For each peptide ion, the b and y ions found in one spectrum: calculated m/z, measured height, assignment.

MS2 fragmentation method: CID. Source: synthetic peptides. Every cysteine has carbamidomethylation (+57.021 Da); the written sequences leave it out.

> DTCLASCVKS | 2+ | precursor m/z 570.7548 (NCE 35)
- 217.0819 [700] = b2
- 234.1448 [2700] = y2
- 333.2133 [500] = y3
- 377.1125 [1801] = b3
- 382.7022 [100] = y7²⁺
- 462.7175 [5400] = y8²⁺
- 490.1966 [3000] = b4
- 493.2439 [1600] = y4
- 518.2335 [3501] = b9²⁺
- 561.2337 [2800] = b5
- 580.2759 [5498] = y5
- 648.2657 [3899] = b6
- 651.3130 [5898] = y6
- 764.3971 [2700] = y7
- 808.2964 [700] = b7
- 907.3648 [10000] = b8
- 924.4277 [1801] = y8
- 1035.4598 [500] = b9

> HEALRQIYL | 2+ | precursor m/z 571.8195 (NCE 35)
- 267.1088 [2300] = b2
- 295.1652 [1100] = y2
- 304.1692 [100] = b5²⁺
- 338.1459 [400] = b3
- 368.1985 [1500] = b6²⁺
- 424.7405 [5898] = b7²⁺
- 451.2299 [500] = b4
- 506.2722 [10000] = b8²⁺
- 536.3079 [100] = y4
- 607.3311 [400] = b5
- 692.4090 [900] = y5
- 735.3896 [500] = b6
- 805.4930 [1100] = y6
- 848.4737 [2200] = b7
- 876.5302 [5498] = y7
- 1005.5728 [2400] = y8
- 1011.5370 [200] = b8

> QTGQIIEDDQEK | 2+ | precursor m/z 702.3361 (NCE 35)
- 287.1350 [698] = b3
- 404.2140 [465] = y3
- 415.1936 [465] = b4
- 519.2409 [1395] = y4
- 528.2776 [698] = b5
- 587.7830 [233] = y10²⁺
- 634.2679 [2791] = y5
- 638.3068 [465] = y11²⁺
- 641.3617 [698] = b6
- 763.3104 [10000] = y6
- 770.4043 [233] = b7
- 876.3945 [10000] = y7
- 885.4312 [465] = b8
- 989.4786 [3489] = y8
- 1174.5586 [1860] = y10
- 1257.5593 [233] = b11